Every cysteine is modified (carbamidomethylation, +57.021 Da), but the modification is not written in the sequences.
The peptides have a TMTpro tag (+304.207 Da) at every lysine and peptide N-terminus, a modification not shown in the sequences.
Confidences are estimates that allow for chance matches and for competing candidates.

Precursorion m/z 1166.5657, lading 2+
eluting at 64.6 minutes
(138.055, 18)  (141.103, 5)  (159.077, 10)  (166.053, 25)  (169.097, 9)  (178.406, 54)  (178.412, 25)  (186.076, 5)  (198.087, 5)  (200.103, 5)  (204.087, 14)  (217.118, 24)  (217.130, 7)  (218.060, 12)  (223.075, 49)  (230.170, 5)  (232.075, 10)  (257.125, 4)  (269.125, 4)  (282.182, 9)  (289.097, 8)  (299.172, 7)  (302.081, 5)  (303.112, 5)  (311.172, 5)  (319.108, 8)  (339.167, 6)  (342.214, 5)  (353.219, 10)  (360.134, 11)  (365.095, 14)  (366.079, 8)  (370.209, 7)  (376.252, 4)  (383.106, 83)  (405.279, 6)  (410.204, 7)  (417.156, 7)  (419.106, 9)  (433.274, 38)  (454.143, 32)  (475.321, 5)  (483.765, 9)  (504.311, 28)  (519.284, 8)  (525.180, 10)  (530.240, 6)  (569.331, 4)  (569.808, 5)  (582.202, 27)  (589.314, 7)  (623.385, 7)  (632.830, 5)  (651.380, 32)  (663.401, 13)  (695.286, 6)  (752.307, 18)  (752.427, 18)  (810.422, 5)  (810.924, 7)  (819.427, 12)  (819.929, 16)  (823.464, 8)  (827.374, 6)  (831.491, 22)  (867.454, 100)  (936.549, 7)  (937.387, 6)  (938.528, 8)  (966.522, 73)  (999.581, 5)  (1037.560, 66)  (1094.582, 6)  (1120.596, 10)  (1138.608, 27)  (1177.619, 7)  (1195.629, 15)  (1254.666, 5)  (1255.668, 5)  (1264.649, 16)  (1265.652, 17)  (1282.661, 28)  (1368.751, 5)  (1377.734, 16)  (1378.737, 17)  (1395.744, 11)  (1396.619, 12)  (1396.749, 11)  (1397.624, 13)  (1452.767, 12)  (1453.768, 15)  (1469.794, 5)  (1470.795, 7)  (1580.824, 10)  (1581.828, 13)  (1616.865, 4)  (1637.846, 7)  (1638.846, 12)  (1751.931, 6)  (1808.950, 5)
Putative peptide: QAFTDVATGSLGQGLGAACGM[Oxidation] (prob. 99%)
Mods: oxidation on M21
Molecular formula: C91[13C]7H159N25[15N]2O34S2
Precursor mass error: +0.4 ppm
Backbone bonds with an ion: 20 of 20
Protein's organism: Homo sapiens
Neutral mass: 2331.117 Da
Peptide ends: one end was not made by the enzyme
Peak assignments:
mz,ion
159.077,y2-CH4SO
166.053,y1
200.103,int(GAA)
218.060,int(CG)
223.075,y2
232.075,int(AC)
289.097,int(ACG)
299.172,int(LGQ)
303.112,int(AAC)
319.108,y3-CH4SO
360.134,int(GAAC)
365.095,y3-H2O
383.106,y3
405.279,a1
433.274,b1
454.143,y4
504.311,b2
525.180,y5
582.202,y6
623.385,a3
651.380,b3
695.286,y7
752.307,y8
752.427,b4
867.454,b5
937.387,y10
938.528,a6
966.522,b6
1037.560,b7
1120.596,b8-H2O
1138.608,b8
1177.619,b9-H2O
1195.629,b9
1254.666,a10
1255.668,a10 isotope
1264.649,b10-H2O
1265.652,b10-H2O isotope
1282.661,b10
1377.734,b11-H2O
1378.737,b11-H2O isotope
1395.744,b11
1396.749,b11 isotope
1452.767,b12
1453.768,b12 isotope
1580.824,b13
1581.828,b13 isotope
1637.846,b14
1638.846,b14 isotope

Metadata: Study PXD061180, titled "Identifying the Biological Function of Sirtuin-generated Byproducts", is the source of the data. Derived from Homo sapiens. Experimental condition: strain: HCT116; material: cell lysate; extract: soluble fraction after 48-58 °C heat gradient; multiplexed treatments: water control, O-acetyl-ADP-ribose, ADP-ribose, nicotinamide, NAD, AMP (1 mM each). Proteins were cut into peptides with trypsin. MS instrument: Orbitrap Fusion Lumos | fragmentation: HCD.